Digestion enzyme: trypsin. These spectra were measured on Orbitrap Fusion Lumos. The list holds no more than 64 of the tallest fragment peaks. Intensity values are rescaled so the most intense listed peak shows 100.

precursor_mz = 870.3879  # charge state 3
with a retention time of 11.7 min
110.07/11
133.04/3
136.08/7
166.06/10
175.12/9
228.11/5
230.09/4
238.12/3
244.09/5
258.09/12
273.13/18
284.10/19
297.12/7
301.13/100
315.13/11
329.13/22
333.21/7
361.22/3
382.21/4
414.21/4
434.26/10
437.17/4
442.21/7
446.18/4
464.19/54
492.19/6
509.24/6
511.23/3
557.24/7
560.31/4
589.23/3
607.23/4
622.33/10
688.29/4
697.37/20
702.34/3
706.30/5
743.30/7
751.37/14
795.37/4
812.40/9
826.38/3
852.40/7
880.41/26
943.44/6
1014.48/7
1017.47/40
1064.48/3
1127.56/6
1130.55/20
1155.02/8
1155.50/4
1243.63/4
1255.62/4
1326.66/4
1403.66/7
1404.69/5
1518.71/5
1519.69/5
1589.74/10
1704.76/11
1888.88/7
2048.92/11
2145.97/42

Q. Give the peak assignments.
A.
175.12,y1 +R
361.22,y3 +SV
622.33,y5 +NF
751.37,y6 +E
880.41,y7 +E
1017.47,y8 +H
509.24,y8^2
1130.55,y9 +L
1243.63,y10 +L
1403.66,y11 +C(+57.02)
702.34,y11^2
1518.71,y12 +D
1589.74,y13 +A
795.37,y13^2
1704.76,y14 +D
1888.88,y16 +AI
2048.92,y17 +C(+57.02)
2145.97,y18 +P
1155.02,y19^2 +Y
301.13,b2 +YH
464.19,b3 +Y
1064.48,y18-H2O^2
446.18,b3-H2O
273.13,a2
230.09,int(PC(+57.02)-CO)
244.09,int(EN)
258.09,int(PC(+57.02))
329.13,int(PC(+57.02)A)
442.21,int(PC(+57.02)AI)
492.19,int(YPC(+57.02)A)
557.24,int(PC(+57.02)AID)
110.07,H immonium
133.04,C(cam) immonium
136.08,Y immonium

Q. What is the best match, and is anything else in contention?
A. YHYPC(+57.02)AIDADC(+57.02)LLHEENFSVR 99%